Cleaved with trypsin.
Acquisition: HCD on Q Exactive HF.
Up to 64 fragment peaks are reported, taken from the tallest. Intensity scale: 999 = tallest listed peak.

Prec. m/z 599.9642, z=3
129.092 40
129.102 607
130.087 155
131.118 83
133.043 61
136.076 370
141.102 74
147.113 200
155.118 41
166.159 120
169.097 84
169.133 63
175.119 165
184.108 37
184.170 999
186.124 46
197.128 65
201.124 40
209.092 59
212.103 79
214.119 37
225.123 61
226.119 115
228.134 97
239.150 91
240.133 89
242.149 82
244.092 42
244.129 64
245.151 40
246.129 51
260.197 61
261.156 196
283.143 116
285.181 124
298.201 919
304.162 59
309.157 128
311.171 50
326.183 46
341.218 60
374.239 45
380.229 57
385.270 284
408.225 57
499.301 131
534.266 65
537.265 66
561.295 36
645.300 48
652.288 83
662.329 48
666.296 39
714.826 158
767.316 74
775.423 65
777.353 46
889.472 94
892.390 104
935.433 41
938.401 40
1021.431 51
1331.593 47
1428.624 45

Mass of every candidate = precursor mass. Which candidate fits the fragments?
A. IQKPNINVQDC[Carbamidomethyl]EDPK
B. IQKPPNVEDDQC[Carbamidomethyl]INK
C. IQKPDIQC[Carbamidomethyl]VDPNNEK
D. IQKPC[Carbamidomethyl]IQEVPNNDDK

B, i.e. IQKPPNVEDDQC[Carbamidomethyl]INK.

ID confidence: very strong, 99%
Interpreted peaks:
y1-H2O 129.10
y1-NH3 130.09
immonium C(cam) 133.04
y1 147.11
b2-NH3 225.12
b2 242.15
y2-NH3 244.13
y2 261.16
int(PPN) 309.16
int(PNV) 311.17
y3 374.24
b7-H2O^2+ 380.23
int(PPNV) 408.23
y4 534.27
int(PPNVE) 537.27
y5-NH3 645.30
y5 662.33
y11^2+ 666.30
y12^2+ 714.83
y6 777.35
b8-NH3 889.47
y7 892.39
y8 1021.43
y11 1331.59
y12 1428.62